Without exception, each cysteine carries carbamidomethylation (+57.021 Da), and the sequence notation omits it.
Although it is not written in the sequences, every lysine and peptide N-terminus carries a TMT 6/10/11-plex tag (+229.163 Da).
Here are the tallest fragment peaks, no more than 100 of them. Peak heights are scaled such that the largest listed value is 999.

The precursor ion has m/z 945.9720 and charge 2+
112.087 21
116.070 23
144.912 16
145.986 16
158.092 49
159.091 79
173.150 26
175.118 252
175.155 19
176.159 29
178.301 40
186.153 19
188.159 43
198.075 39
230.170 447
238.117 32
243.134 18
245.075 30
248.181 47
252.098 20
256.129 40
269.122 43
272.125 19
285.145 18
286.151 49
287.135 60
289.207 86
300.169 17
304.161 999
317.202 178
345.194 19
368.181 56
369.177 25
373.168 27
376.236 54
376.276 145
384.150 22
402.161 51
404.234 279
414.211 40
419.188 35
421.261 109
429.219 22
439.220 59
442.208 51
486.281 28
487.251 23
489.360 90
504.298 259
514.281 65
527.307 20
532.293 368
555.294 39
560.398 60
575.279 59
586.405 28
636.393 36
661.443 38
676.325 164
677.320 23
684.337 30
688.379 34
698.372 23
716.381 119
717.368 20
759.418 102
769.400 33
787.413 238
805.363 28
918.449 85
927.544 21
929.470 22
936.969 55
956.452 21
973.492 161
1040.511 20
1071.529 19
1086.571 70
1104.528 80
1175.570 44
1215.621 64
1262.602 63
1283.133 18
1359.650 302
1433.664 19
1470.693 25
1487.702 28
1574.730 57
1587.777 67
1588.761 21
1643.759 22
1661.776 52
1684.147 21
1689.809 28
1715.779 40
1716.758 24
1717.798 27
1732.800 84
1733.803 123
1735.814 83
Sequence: SSQPSAWIETGVDER
Probability correct: 99%
Modifications: only the fixed ones
Formula: C78[13C]4H128N21[15N]O29
Monoisotopic mass: 1889.9322 Da
Cleavages seen: 13 of 14
Source protein: 2',5'-phosphodiesterase 12 (Pde12, Q3TIU4)
Protein positions: 218-232
Taxon: Mus musculus
Measured neutral mass: 1889.929 Da
Peptide ends: one end was not made by the enzyme
Order not shown by the fragments: G11-V12
Labelled peaks: y2 at 304.161, intact tag at 230.170, b3 at 532.293, y12 at 1359.650, b2 at 404.234, a3 at 504.298, y1 at 175.118, b6 at 787.413, b1 at 317.202, y6 at 676.325, b7 at 973.492, b5 at 716.381, a6 at 759.418, a1 at 289.207, y8 at 918.449, y9 at 1104.528, W immonium at 159.091, b8 at 1086.571, b13 at 1587.777, b3-H2O at 514.281, b9 at 1215.621, y11 at 1262.602, y2-NH3 at 287.135, y5 at 575.279, y14 at 1574.730, precursor-H2O(2+) at 936.969, a2 at 376.236, int(PSAW) at 442.208, y3-NH3 at 402.161, y2-H2O at 286.151, y1-NH3 at 158.092, y10 at 1175.570, int(PSA) at 256.129, int(PSAWI) at 555.294, y3 at 419.188, a5 at 688.379, b6-H2O at 769.400, int(PSA-H2O) at 238.117, int(PSAWIE) at 684.337, int(DE) at 245.075, y7 at 805.363, y13 at 1487.702, int(TGVD) at 373.168, y13-NH3 at 1470.693, b5-H2O at 698.372, R-NH3 immonium at 112.087, int(GVD) at 272.125, int(IE) at 243.134, int(WI) at 300.169

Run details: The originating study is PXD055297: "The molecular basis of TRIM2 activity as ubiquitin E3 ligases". The study's record names Homo sapiens and Mus musculus. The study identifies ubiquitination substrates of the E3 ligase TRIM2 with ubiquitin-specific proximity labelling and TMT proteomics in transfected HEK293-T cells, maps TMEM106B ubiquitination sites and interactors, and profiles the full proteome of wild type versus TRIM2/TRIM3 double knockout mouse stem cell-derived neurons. Recorded for this sample: method: TMT isobaric labelling, high pH reversed-phase fractionation, nanoLC-MS/MS DDA; fraction: fraction 7. The enzyme used for digestion was trypsin. Peptide fragmentation: HCD.